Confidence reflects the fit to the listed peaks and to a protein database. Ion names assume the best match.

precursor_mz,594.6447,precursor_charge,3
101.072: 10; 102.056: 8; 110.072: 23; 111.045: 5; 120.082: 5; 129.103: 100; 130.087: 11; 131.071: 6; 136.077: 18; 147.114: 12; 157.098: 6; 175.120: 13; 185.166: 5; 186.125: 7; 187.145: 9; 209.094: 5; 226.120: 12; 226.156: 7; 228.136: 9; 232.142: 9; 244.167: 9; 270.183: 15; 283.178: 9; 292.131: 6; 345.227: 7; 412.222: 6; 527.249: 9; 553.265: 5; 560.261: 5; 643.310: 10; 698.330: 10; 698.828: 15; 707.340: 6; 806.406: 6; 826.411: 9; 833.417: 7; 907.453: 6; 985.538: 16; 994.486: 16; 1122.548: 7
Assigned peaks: 175.120 y1 | 806.406 y7 | 907.453 y8 | 994.486 y9 | 1122.548 y10 | 643.310 y11^2 | 707.340 y12^2 | 157.098 b2 | 270.183 b3 | 553.265 y10-17^2 | 698.330 y12-18^2 | 698.828 y12-17^2 | 833.417 y15-17^2 | 129.103 a2 | 228.136 int. VQ | 292.131 int. QY | 101.072 imm. Q | 102.056 imm. E | 136.077 imm. Y
Peptide: VGLVQYQSTSEEKASR
Chance of being right: 0.99
Calculated mass: 1780.8955 Da | Mass error: +9.4 ppm | Intensity explained: 59% | Backbone bonds with an ion: 9 of 15 | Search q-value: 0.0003 | Protein match: BRD4-interacting chromatin-remodeling complex-associated protein-like (BICRAL, Q6AI39) | Organism: Homo sapiens | Measured neutral mass: 1780.912 Da

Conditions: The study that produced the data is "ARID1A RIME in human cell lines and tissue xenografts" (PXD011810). The sample comes from Homo sapiens. Conditions of this sample: treatment: BRG1 immunoprecipitation; extract: chromatin-bound proteins (RIME); method: Q Exactive HF, data-dependent MS2, label-free. Proteins were cut into peptides with trypsin. How were the ions fragmented? By HCD.